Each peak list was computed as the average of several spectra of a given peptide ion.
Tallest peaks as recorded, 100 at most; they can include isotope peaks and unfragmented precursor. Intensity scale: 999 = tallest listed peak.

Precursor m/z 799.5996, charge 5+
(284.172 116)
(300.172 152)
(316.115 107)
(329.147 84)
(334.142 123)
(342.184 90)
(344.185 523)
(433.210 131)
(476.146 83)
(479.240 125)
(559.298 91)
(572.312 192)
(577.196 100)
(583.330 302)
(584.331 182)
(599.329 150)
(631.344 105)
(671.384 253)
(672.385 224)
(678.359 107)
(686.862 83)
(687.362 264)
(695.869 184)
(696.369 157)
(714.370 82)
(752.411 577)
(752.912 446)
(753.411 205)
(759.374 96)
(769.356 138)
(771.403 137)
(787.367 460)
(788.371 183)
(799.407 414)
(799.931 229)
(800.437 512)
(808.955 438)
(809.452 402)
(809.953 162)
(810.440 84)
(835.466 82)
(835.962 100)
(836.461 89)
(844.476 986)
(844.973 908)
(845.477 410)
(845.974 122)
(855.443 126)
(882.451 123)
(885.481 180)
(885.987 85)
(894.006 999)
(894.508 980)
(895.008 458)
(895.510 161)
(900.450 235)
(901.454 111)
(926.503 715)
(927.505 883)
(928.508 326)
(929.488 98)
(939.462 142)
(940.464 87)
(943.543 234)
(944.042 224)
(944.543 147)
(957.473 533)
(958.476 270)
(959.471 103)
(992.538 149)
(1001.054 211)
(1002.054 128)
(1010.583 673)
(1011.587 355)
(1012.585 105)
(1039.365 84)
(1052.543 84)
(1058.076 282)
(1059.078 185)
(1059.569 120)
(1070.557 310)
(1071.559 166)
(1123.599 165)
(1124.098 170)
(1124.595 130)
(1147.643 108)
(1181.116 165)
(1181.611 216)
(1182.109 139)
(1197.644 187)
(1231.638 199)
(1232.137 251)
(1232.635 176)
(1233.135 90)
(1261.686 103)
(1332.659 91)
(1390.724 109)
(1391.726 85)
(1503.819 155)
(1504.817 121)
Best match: LWGDTDVIGLFDAETDMNDVVAILENHPLLGAGFAHK (prob. 0.99)
Matched intensity: 74%
Backbone bonds with an ion: 23 of 36
Protein match: Ribosomal protein L11 methyltransferase (prmA, P0A8T1)
Location: 50-86
Species: Escherichia coli
Order not fixed by the main ion series: L1-W2, G3-V7, F11-D12, A13-E14, P28-L30, G31-A32, G33-A35, H36-K37
Fragment assignments: 894.006 -> y17²⁺ | 844.476 -> y16²⁺ | 894.508 -> y17²⁺ iso1 | 844.973 -> y16²⁺ iso1 | 1010.583 -> y10 | 752.411 -> y14²⁺ | 957.473 -> b9 | 344.185 -> y7²⁺ | 787.367 -> b7 | 895.008 -> y17²⁺ iso2 | 752.912 -> y14²⁺ iso1 | 808.955 -> y15²⁺ | 845.477 -> y16²⁺ iso2 | 809.452 -> y15²⁺ iso1 | 1011.587 -> y10 iso1 | 1070.557 -> b10 | 1058.076 -> y20²⁺ | 958.476 -> b9 iso1 | 687.362 -> y7 | 1232.137 -> y23²⁺ iso1 | 900.450 -> b8 | 943.543 -> y18²⁺ | 944.042 -> y18²⁺ iso1 | 1181.611 -> y22²⁺ iso1 | 1001.054 -> y19²⁺ | 753.411 -> y14²⁺ iso2 | 1231.638 -> y23²⁺ | 695.869 -> y13²⁺ | 788.371 -> b7 iso1 | 1232.635 -> y23²⁺ iso2 | 1124.098 -> y21²⁺ iso1 | 1071.559 -> b10 iso1 | 1181.116 -> y22²⁺ | 1123.599 -> y21²⁺ | 809.953 -> y15²⁺ iso2 | 895.510 -> y17²⁺ iso3 | 696.369 -> y13²⁺ iso1 | 1503.819 -> y14 | 300.172 -> b2 | 992.538 -> y19-NH3²⁺ | 944.543 -> y18²⁺ iso2 | 939.462 -> b9-H2O | 1182.109 -> y22²⁺ iso2 | 769.356 -> b7-H2O | 433.210 -> GLFD internal | 1124.595 -> y21²⁺ iso2 | 334.142 -> FDA internal | 845.974 -> y16²⁺ iso3 | 1504.817 -> y14 iso1 | 284.172 -> y2 | 901.454 -> b8 iso1 | 1390.724 -> y13 | 1147.643 -> y11 | 316.115 -> DAE internal | 1012.585 -> y10 iso2 | 631.344 -> y12²⁺ | 1261.686 -> y12 | 959.471 -> b9 iso2 | 835.962 -> y16-NH3²⁺ | 929.488 -> a9 | 759.374 -> a7 | 1332.659 -> b12 | 559.298 -> y5 | 1233.135 -> y23²⁺ iso3 | 836.461 -> y16-NH3²⁺ iso1 | 940.464 -> b9-H2O iso1 | 1391.726 -> y13 iso1 | 1052.543 -> b10-H2O | 329.147 -> NDV internal | 476.146 -> DMND internal | 686.862 -> y13-H2O²⁺ | 835.466 -> y16-H2O²⁺

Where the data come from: The specimen is from Escherichia coli. Fragmentation | HCD.